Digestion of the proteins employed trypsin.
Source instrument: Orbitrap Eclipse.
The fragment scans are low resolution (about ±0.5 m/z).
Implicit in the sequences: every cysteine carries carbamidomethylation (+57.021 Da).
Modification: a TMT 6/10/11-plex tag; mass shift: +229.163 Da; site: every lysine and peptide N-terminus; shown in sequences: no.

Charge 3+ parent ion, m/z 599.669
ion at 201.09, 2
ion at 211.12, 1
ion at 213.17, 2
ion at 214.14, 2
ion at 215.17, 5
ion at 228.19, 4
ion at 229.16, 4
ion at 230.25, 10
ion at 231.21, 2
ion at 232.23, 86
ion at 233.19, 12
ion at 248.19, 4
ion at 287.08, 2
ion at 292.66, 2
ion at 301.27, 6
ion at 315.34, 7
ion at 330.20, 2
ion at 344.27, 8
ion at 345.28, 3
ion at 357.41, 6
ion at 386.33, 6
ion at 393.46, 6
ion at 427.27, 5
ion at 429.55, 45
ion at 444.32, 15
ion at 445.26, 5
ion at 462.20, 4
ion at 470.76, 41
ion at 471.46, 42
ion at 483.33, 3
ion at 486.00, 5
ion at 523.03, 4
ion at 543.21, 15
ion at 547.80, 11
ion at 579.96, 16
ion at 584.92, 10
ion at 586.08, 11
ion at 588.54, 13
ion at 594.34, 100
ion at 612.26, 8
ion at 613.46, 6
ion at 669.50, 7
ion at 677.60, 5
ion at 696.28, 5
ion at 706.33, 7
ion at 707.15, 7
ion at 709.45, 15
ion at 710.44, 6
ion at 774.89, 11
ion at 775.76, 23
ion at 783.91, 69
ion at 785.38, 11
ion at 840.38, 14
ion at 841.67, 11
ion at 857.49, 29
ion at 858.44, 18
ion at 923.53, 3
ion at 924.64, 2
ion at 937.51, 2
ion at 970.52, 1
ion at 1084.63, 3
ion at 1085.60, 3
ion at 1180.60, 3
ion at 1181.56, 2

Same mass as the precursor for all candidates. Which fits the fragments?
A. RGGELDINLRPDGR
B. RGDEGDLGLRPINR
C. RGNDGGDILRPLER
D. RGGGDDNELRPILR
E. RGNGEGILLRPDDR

A. How many b and y ions does each candidate match? 16 for A, 4 for B, 5 for C, 4 for D and 3 for E.

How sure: 99%
Peak identities:
  215.17 y_2-17
  232.23 y_2
  315.34 b_4^2
  357.41 y_6^2
  386.33 b_1
  429.55 b_6^2
  444.32 y_4
  445.26 y_4 M+1
  470.76 y_8^2
  483.33 b_3-17
  486.00 b_7^2
  543.21 b_8^2
  584.92 y_10^2
  677.60 b_10^2
  774.89 b_12-18^2 or b_12-17^2
  783.91 b_12^2
  840.38 b_6-17
  857.49 b_6
  858.44 b_6 M+1
  923.53 y_8-17
  924.64 y_8-17 M+1
  1084.63 b_8